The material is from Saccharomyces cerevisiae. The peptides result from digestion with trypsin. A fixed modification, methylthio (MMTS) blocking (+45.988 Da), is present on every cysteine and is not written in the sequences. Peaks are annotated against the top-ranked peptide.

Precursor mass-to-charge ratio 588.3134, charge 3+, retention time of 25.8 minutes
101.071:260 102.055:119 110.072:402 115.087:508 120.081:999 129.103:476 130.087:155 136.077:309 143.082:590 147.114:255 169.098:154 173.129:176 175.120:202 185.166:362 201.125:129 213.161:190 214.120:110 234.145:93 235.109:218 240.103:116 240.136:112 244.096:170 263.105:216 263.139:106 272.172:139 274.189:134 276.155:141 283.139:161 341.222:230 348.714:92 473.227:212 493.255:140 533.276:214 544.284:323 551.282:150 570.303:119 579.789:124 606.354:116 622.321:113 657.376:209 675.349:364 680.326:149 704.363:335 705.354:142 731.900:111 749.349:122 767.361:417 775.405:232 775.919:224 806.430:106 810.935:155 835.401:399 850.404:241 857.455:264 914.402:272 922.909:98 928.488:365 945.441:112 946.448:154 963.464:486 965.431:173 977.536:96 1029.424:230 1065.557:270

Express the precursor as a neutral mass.
Mass (neutral) 1761.918 Da, computed as (m/z − 1.00728) × 3.

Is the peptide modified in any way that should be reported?
No modification to report.

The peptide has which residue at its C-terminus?
R, that is, arginine.

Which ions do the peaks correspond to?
{"immonium Q": 101.071, "immonium E": 102.055, "immonium H": 110.072, "a2": 115.087, "b2": 143.082, "y1": 175.120, "b3": 214.120, "b4-H2O": 283.139, "y10²⁺": 533.276, "y5": 544.284, "y6": 657.376, "y13²⁺": 675.349, "y14²⁺": 731.900, "y15²⁺": 775.405, "y16²⁺": 810.935, "y8": 857.455, "y9": 928.488, "b11": 977.536, "y10": 1065.557}

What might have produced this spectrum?
AAASIGQVHAAELPSGQR
Probability: 0.99
Close rivals: none in contention

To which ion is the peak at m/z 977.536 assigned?
m/z 977.536: b11, the first 11 residues (AAASIGQVHAA), charge 1+.

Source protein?
Atypical kinase COQ8, mitochondrial (COQ8, P27697), residues 195 to 212.

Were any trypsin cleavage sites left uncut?
Missed cleavages: none.

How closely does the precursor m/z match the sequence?
Referenced to the computed m/z of 588.3113, the error is +3.5 ppm.